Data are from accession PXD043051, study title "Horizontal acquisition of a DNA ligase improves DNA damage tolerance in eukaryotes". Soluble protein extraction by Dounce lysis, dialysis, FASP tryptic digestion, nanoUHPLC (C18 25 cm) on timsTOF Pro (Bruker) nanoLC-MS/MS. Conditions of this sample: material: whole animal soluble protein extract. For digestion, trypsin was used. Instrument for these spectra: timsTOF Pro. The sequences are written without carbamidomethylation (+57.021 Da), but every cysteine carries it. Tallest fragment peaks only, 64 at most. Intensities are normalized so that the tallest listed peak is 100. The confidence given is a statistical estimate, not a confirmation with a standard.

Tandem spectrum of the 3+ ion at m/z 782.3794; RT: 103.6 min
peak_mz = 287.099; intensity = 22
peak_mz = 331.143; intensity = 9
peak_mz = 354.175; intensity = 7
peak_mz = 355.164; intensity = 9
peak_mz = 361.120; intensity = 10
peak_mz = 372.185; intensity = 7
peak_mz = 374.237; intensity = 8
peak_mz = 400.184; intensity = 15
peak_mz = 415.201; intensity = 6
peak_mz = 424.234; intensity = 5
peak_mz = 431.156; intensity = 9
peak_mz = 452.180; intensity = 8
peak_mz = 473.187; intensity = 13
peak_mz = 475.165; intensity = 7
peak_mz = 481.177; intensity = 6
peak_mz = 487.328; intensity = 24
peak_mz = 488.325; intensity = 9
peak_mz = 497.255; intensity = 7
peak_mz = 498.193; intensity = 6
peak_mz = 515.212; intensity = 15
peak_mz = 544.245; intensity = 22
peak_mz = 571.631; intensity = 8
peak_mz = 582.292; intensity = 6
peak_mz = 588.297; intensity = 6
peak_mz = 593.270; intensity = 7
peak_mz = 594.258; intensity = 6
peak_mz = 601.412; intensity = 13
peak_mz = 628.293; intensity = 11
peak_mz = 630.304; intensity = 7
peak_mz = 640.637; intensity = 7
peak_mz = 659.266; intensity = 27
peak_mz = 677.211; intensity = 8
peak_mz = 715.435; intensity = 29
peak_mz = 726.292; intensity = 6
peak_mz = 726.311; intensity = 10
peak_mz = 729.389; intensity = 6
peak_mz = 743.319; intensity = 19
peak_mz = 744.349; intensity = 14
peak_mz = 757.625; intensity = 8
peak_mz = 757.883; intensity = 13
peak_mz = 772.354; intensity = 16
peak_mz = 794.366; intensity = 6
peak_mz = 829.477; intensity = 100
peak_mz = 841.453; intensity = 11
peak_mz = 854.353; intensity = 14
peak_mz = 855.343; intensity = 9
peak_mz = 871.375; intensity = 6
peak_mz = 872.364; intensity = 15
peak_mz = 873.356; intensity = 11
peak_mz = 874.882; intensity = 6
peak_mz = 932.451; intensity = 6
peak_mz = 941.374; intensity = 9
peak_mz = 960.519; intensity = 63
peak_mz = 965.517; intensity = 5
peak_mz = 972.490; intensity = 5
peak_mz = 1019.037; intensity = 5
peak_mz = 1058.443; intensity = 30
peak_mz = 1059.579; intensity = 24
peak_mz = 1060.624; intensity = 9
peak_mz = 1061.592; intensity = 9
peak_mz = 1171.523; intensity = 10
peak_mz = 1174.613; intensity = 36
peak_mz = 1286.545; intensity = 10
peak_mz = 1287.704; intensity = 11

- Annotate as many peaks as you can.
  374.24  y(4)
487.33  y(5)
715.44  y(7)
829.48  y(8)
960.52  y(9)
1059.58  y(10)
1174.61  y(11)
1287.70  y(12)
287.10  b(3)
400.18  b(4)
515.21  b(5)
628.29  b(6)
743.32  b(7)
872.36  b(8)
1058.44  b(9)
1171.52  b(10)
1286.55  b(11)
726.29  b(7)-NH3
854.35  b(8)-H2O
855.34  b(8)-NH3
372.19  a(4)
361.12  internal MND
415.20  internal WLD
431.16  internal DEW
473.19  internal DLDE

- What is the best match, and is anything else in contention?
  DGNIDLDEWLDVMNDIIGGLK
Reliability: 99%

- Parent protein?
  EF-hand domain-containing protein (EDS130_LOCUS27427, A0A814Z5A9, Adineta ricciae), residues 81 to 101 (shared; other genes: 7).